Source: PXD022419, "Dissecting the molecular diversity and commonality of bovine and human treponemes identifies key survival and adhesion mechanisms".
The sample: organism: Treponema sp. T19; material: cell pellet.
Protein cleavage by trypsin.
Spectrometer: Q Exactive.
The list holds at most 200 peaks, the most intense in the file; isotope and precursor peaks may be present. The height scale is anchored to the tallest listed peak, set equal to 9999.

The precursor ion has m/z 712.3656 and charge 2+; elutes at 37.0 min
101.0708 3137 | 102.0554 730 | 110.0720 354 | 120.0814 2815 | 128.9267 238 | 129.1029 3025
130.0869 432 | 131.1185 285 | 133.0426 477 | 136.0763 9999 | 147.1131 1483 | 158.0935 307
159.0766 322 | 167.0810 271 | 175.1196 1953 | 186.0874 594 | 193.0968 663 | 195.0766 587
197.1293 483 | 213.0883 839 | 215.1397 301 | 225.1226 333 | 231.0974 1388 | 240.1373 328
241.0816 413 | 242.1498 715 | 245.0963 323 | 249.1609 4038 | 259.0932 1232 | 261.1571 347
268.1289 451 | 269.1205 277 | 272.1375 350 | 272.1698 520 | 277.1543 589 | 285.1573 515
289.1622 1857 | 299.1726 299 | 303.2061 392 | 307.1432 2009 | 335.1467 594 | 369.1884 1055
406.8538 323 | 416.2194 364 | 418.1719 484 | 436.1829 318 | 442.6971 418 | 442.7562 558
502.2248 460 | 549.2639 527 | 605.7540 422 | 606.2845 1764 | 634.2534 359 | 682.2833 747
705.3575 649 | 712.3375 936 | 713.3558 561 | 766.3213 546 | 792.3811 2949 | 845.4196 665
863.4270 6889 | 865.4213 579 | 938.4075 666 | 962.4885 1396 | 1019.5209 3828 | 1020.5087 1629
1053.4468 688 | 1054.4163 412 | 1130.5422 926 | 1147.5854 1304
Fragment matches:
175.1196 → y1 +R
289.1622 → y2 +N
606.2845 → y5 +STE
705.3575 → y6 +V
792.3811 → y7 +S
863.4270 → y8 +A
962.4885 → y9 +V
1019.5209 → y10 +G
1147.5854 → y11 +Q
277.1543 → b2 +YL
158.0935 → y1-NH3
272.1375 → y2-NH3
502.2248 → y4-NH3
845.4196 → y8-H2O
1130.5422 → y11-NH3
249.1609 → a2
159.0766 → int(AS)
186.0874 → int(QG)
213.0883 → int(TE-H2O)
231.0974 → int(TE)
242.1498 → int(LQ)
285.1573 → int(QGV)
299.1726 → int(LQG)
101.0708 → imm Q
102.0554 → imm E
136.0763 → imm Y
Assignment: YLQGVASVSTENR
Confidence: near certain
Molecular formula: C60H98N18O22; Intensity explained: 62%; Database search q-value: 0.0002; Protein: 4-hydroxybutyryl-CoA dehydratase/vinylacetyl-CoA-Delta-isomerase (HMPREF9195_01869, A0AA87NQI7); Residues: 413-425; Order taken from the database: Y1-L2, S9-E11